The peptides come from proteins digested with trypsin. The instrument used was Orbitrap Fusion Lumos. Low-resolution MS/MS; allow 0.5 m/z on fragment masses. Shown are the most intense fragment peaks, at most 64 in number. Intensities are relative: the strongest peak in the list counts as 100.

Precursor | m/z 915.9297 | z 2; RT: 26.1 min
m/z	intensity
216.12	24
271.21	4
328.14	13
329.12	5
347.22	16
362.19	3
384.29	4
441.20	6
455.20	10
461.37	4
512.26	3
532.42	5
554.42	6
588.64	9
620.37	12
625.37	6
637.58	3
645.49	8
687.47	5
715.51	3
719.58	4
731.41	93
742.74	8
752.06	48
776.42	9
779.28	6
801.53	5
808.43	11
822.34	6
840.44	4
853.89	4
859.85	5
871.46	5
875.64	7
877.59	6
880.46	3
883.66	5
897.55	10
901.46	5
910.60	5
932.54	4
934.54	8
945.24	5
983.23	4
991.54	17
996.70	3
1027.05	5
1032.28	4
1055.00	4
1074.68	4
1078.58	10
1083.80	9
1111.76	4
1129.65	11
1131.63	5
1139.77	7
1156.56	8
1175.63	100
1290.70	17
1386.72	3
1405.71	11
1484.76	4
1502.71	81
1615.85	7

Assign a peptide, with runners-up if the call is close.
1. SQLPDDPSGGTGVGTDTRA 99%

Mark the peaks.
y3 +TRA 347.22
y6 +GTD 620.37
y8 +GV 776.42
y9 +T 877.59
y10 +G 934.54
y11 +G 991.54
y12 +S 1078.58
y13 +P 1175.63
y13(2+) 588.64
y14 +D 1290.70
y15 +D 1405.71
y16 +P 1502.71
y16(2+) 752.06
y17 +L 1615.85
y17(2+) 808.43
b2 +SQ 216.12
b8 840.44
b9 +G 897.55
b8-H2O 822.34
b9-NH3 880.46

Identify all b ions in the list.
b2, b8 and b9.

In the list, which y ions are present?
y3, y6, y8, y9, y10, y11, y12, y13, y14, y15, y16 and y17.